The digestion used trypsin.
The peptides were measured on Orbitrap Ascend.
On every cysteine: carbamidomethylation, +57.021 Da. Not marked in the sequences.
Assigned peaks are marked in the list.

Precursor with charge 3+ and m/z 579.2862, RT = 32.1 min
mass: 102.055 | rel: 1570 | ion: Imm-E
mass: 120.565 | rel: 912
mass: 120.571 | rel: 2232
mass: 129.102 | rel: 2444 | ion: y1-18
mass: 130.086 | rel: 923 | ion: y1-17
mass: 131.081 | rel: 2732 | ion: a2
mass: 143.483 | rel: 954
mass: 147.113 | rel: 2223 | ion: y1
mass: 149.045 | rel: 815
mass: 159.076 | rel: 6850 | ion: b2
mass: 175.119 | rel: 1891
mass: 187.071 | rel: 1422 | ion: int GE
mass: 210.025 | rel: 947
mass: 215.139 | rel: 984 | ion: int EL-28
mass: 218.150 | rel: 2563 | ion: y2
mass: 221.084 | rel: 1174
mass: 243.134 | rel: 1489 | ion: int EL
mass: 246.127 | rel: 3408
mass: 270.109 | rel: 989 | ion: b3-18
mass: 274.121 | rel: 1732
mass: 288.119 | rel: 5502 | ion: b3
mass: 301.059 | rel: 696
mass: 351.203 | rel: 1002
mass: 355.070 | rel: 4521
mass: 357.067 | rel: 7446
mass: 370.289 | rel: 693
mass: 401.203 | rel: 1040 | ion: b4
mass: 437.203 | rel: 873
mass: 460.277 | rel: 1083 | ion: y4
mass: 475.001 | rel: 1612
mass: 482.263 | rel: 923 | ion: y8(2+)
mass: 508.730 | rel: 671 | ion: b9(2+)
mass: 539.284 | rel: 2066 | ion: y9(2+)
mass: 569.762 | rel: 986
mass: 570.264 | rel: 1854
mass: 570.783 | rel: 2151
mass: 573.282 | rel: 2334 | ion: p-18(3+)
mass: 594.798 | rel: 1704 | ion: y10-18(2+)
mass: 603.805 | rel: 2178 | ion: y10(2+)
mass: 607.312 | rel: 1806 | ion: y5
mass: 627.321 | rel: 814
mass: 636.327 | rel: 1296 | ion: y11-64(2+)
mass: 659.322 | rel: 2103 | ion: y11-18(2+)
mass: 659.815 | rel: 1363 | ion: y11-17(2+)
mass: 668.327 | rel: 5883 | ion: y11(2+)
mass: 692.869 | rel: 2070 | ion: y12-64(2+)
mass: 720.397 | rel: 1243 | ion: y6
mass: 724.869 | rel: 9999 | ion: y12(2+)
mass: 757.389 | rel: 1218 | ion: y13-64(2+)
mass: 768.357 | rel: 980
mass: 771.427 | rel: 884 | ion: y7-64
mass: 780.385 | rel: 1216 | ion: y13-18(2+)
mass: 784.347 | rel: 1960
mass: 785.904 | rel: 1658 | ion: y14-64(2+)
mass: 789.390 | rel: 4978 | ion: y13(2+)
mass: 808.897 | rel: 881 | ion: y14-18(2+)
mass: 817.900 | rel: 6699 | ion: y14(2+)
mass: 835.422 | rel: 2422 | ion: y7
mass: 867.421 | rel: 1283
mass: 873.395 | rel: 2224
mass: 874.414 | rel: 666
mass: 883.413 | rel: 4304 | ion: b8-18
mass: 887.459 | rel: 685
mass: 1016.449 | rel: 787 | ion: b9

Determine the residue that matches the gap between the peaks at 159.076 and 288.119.
The match is glutamate (E): gap 129.043, residue mass 129.043.

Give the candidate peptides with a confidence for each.
TGELEENKDIM(ox)LEAK, firm, 99%

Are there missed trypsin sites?
1, located after K8.